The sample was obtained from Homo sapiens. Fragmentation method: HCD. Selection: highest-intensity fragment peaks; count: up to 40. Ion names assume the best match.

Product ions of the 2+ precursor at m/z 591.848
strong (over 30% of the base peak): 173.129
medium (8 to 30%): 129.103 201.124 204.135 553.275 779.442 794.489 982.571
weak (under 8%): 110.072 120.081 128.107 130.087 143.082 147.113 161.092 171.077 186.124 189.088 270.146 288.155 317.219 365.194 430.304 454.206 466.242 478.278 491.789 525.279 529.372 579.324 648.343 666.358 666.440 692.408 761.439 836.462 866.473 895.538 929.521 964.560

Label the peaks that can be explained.
y1+ +K 147.113
y2+ +G 204.135
y3+ +L 317.219
y4+ +L 430.304
y5+ +V 529.372
y8+ +GAH 794.489
y9+ +T 895.538
y10+ +S 982.571
y10++ 491.789
b2+ +TV 201.124
b3+ +S 288.155
b9+ 866.473
y1-H2O+ 129.103
y1-NH3+ 130.087
y2-H2O+ 186.124
y10-H2O+ 964.560
b3-H2O+ 270.146
a2+ 173.129
internal ST-CO 161.092
internal ST-H2O 171.077
internal ST 189.088
internal GAHV 365.194
immonium H 110.072

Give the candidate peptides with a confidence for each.
TVSTGAHVLLGK
Conf.: 99%